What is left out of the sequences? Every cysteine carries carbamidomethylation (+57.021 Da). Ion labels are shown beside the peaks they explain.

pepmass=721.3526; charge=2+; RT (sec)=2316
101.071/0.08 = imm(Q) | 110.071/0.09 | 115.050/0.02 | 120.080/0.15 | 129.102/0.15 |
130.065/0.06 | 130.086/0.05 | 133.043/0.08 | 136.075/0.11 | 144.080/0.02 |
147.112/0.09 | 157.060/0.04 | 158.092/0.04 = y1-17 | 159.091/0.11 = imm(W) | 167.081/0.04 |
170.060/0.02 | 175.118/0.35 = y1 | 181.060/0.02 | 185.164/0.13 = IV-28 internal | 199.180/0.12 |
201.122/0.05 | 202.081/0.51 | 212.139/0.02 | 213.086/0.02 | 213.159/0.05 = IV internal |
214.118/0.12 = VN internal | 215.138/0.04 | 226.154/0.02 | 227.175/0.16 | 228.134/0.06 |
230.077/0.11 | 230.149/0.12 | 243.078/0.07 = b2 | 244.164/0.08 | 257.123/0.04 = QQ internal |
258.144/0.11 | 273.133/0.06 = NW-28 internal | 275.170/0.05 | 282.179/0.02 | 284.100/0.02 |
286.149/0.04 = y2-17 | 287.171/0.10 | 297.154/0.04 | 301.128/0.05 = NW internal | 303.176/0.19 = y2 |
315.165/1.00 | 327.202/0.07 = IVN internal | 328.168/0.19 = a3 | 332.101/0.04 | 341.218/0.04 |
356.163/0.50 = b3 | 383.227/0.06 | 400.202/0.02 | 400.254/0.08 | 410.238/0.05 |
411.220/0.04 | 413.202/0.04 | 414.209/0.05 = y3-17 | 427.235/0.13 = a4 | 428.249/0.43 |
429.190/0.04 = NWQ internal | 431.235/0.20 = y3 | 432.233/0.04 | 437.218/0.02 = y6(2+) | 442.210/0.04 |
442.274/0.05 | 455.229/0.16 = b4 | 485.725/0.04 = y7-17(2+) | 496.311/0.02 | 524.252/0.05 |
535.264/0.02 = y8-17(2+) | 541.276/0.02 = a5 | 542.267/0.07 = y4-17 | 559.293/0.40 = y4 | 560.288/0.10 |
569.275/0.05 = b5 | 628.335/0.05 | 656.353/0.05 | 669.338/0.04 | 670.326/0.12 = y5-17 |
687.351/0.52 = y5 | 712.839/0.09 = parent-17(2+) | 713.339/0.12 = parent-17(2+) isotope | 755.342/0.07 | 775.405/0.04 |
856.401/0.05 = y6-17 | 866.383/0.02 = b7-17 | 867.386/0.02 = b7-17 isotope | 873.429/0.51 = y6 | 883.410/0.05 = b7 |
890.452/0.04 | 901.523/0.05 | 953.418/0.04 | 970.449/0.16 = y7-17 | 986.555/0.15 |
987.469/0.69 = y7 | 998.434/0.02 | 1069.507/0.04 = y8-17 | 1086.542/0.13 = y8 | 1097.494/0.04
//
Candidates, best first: {"[-17.0265]-QMIVNWQQQQR": "99%"}
Modified residues: cyclisation to pyroglutamate on the N-terminus
Chemical formula: C62H96N20O18S
Calculated monoisotopic mass: 1440.6932 Da
Error: -1.8 ppm
Protein match: Large ribosomal subunit protein mL64 (GADD45GIP1, Q8TAE8)
Residues: 130-140
Measured neutral mass: 1440.691 Da

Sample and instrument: The sample material stems from Homo sapiens. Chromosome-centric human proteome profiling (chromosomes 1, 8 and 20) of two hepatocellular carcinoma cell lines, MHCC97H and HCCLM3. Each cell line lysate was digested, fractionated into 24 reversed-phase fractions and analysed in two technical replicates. Sample conditions: run type: fraction series; strain: HCCLM3; material: cells; health: hepatocellular carcinoma; method: Q Exactive, data-dependent LC-MS/MS. Ion dissociation was performed by HCD.